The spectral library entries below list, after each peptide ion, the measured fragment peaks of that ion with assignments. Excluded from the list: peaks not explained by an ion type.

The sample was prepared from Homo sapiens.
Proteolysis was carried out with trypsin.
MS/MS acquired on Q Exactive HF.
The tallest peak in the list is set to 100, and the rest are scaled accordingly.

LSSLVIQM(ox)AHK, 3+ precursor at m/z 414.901
Masse 147.113, Int. 49 (y1+)
Masse 173.128, Int. 100 (a2+)
Masse 183.113, Int. 16 (b2-H2O+)
Masse 201.123, Int. 56 (b2+)
Masse 270.146, Int. 59 (b3-H2O+)
Masse 284.171, Int. 14 (y2+)
Masse 288.156, Int. 31 (b3+)
Masse 372.200, Int. 16 (y6++)
Masse 566.307, Int. 20 (y5-CH4SO+)
Masse 613.273, Int. 20 (y5-NH3+)
Masse 630.296, Int. 27 (y5+)
Masse 743.380, Int. 50 (y6+)
Masse 842.448, Int. 21 (y7+)
Match confidence: 99%

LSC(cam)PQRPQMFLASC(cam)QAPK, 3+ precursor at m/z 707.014
Masse 147.112, Int. 17 (y1+)
Masse 173.128, Int. 27 (a2+)
Masse 183.112, Int. 9 (b2-H2O+)
Masse 201.122, Int. 15 (b2+)
Masse 226.156, Int. 25 (y2-H2O+)
Masse 244.164, Int. 100 (y2+)
Masse 248.068, Int. 16 (internal SC(cam))
Masse 315.201, Int. 21 (y3+)
Masse 343.143, Int. 43 (b3-H2O+)
Masse 447.163, Int. 11 (internal ASC(cam)Q)
Masse 603.288, Int. 12 (y5+)
Masse 690.315, Int. 34 (y6+)
Masse 761.364, Int. 40 (y7+)
Masse 767.372, Int. 11 (y13++)
Masse 879.951, Int. 71 (y15++)
Masse 959.969, Int. 17 (y16++)
Masse 1003.480, Int. 19 (y17++)
Match confidence: 99%

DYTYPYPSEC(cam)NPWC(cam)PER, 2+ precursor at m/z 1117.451
Masse 175.120, Int. 15 (y1+)
Masse 233.128, Int. 44 (internal YP-CO)
Masse 237.122, Int. 12 (internal YT-CO)
Masse 247.107, Int. 7 (internal YT-H2O)
Masse 251.103, Int. 52 (a2+)
Masse 261.122, Int. 22 (internal YP)
Masse 265.117, Int. 6 (internal YT)
Masse 279.097, Int. 44 (b2+)
Masse 362.133, Int. 100 (b3-H2O+)
Masse 380.146, Int. 53 (b3+)
Masse 401.214, Int. 50 (y3+)
Masse 525.194, Int. 11 (b4-H2O+)
Masse 561.251, Int. 20 (y4+)
Masse 716.294, Int. 33 (y11++)
Masse 747.331, Int. 6 (y5+)
Masse 797.820, Int. 7 (y12++)
Masse 844.367, Int. 44 (y6+)
Masse 958.417, Int. 13 (y7+)
Masse 1247.499, Int. 9 (y9+)
Masse 1334.529, Int. 11 (y10+)
Masse 1414.553, Int. 6 (y11-NH3+)
Masse 1431.559, Int. 75 (y11+)
Masse 1594.619, Int. 7 (y12+)
Masse 1691.662, Int. 41 (y13+)
Match confidence: 99%